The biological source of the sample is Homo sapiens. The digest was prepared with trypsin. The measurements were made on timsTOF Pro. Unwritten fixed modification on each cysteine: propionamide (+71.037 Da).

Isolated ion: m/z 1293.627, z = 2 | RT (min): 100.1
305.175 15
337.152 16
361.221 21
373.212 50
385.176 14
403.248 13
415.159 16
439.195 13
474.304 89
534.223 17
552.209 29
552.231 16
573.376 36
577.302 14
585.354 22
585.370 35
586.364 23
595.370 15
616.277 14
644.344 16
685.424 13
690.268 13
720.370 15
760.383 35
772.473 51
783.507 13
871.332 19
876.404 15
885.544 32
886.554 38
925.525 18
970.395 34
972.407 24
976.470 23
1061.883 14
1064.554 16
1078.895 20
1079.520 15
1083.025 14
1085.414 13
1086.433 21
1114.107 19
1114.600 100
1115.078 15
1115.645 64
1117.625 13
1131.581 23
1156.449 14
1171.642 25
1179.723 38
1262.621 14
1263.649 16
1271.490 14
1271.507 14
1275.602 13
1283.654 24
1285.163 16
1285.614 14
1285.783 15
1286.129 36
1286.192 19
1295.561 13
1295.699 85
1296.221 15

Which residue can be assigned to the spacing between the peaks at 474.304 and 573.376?
The spacing comes out at 99.072. That corresponds to valine (V), residue mass 99.068.

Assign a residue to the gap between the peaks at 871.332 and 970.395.
The residue mass of valine (V) is 99.068, which matches the gap of 99.063.

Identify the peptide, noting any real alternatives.
- CYVDMSTVDADTVTELAQVIVSR (99%)

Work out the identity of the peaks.
361.221 y3, 474.304 y4, 552.209 b4, 573.376 y5, 772.473 y7, 871.332 b7, 885.544 y8, 970.395 b8, 1085.414 b9, 1115.645 y10, 1156.449 b10, 1271.490 b11

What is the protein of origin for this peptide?
Cytokine-like nuclear factor N-PAC (GLYR1, Q49A26), residues 356 to 378.

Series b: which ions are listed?
b4, b7, b8, b9, b10 and b11.